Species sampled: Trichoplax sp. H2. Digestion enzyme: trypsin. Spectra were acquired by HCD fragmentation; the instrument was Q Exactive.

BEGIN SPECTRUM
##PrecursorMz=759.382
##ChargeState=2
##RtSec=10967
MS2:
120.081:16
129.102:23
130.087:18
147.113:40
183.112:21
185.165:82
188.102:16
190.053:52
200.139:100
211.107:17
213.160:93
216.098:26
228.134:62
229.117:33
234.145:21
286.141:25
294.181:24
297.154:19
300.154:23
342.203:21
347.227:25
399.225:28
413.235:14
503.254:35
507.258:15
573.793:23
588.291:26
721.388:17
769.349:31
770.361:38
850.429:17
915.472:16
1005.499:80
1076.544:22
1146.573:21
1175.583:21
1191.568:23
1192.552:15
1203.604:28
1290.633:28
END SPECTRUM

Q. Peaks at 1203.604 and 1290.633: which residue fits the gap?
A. The peaks are 87.029 apart, matching serine (S) with residue mass 87.032.

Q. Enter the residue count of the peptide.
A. Length: 14 residues.

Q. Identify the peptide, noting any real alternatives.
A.
#1 NLSGPAQEAQEVFK (high)

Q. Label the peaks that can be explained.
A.
120.081 immonium F
129.102 y1-H2O
130.087 y1-NH3
147.113 y1
200.139 a2
211.107 b2-NH3
228.134 b2
294.181 y2
297.154 b3-H2O
573.793 y10^2+
721.388 y6
850.429 y7
1146.573 y10
1203.604 y11
1290.633 y12
Probably mixed in: VLLDAPC[+57.0215]SGTGVISK (2+), giving b2 213.160, y2 234.145, y3 347.227, y10 1005.499, y11 1076.544, y12 1191.568